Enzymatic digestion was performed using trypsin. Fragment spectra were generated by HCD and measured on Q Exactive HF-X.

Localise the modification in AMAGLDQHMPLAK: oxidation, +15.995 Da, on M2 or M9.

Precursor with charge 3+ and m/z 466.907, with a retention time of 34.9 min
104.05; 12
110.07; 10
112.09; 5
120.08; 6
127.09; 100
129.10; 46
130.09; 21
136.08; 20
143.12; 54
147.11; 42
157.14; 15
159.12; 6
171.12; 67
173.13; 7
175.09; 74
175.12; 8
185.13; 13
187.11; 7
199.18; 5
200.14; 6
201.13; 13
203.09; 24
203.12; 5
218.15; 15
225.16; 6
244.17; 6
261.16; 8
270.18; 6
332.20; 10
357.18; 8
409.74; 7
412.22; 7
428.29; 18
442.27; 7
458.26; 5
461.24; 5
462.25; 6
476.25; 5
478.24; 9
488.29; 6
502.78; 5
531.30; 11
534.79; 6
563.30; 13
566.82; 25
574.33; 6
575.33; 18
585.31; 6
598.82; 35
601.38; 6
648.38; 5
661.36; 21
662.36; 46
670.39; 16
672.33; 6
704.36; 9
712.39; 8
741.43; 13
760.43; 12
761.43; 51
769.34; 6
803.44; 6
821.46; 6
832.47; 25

b(2) at 203.09, y(5) at 575.33 and y(11)(2+) at 598.82: consistent with M9, not with M2. Answer: M9 (AMAGLDQHM[+15.9949]PLAK).

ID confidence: confident
What each peak is: Imm-M = 104.05, Imm-H = 110.07, y(1)-18 = 129.10, y(1)-17 = 130.09, y(1) = 147.11, a(2) = 175.09, y(2)-18 = 200.14, y(2)-17 = 201.13, b(2) = 203.09, y(2) = 218.15, internal LDQ = 357.18, y(7)-17(2+) = 412.22, y(4) = 428.29, y(8)(2+) = 478.24, y(9)-64(2+) = 502.78, y(10)-64(2+) = 531.30, y(9)(2+) = 534.79, y(10)(2+) = 563.30, y(11)-64(2+) = 566.82, y(5) = 575.33, y(11)(2+) = 598.82, y(6) = 712.39